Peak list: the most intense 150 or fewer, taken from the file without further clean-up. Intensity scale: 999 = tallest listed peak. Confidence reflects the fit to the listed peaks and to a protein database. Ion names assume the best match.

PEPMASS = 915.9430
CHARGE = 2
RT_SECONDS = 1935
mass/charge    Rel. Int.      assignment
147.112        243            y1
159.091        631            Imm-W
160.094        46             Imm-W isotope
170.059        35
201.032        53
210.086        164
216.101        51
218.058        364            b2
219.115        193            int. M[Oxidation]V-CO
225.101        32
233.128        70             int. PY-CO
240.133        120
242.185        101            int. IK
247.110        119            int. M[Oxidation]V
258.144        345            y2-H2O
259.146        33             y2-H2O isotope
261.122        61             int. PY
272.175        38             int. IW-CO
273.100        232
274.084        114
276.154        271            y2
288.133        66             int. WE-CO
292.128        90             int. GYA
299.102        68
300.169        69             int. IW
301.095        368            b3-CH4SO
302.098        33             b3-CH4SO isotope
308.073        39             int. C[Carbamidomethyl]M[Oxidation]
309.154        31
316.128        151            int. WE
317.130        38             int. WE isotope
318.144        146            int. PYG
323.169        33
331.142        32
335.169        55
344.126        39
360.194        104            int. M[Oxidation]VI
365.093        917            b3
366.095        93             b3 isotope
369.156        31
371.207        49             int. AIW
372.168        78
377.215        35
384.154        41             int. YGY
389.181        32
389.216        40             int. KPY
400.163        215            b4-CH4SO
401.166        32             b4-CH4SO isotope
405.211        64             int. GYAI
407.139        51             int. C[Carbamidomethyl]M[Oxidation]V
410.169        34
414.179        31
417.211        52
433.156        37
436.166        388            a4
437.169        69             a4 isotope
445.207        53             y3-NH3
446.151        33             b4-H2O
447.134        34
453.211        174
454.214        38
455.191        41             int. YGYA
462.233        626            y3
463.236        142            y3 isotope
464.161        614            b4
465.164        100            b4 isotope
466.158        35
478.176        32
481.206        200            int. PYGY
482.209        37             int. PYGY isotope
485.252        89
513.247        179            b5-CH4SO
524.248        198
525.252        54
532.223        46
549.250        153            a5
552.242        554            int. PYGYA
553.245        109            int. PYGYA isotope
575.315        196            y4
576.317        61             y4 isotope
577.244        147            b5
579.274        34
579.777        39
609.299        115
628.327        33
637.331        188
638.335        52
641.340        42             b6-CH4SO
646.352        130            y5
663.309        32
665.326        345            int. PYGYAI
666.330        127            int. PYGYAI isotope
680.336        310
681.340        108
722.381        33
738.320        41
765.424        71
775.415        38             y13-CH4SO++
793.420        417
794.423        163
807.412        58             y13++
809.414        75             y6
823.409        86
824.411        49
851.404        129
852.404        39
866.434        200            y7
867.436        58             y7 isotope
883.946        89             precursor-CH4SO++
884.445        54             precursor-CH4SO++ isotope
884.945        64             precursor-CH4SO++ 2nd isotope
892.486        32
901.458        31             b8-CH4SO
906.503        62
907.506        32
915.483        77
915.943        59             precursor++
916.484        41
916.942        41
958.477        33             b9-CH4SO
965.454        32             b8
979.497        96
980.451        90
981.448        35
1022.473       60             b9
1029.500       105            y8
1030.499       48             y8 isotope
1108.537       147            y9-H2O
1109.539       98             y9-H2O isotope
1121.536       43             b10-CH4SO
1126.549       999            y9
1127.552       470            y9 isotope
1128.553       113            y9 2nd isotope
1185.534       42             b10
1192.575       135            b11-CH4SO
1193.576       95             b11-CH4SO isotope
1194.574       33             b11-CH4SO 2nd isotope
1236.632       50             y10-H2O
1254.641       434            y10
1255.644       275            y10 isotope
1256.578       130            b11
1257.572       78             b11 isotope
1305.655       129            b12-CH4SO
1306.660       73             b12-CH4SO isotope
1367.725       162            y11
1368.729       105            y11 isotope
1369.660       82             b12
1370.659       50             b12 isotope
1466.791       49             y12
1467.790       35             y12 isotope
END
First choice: GC[Carbamidomethyl]M[Oxidation]VIKPYGYAIWEK, confident
Matched intensity: 76% | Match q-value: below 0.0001 | Protein match: Proline--tRNA ligase (proS, A5FA31) | Position in protein: 33-47 | Order not fixed by the main ion series: G1-C2

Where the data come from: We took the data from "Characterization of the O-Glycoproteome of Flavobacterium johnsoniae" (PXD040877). The material is from Flavobacterium johnsoniae UW101. Sample details: strain: UW101; material: soluble fraction; extract: SDS-PAGE gel bands, trypsin digest. Proteins were cut into peptides with trypsin. The data come from Orbitrap Fusion Lumos.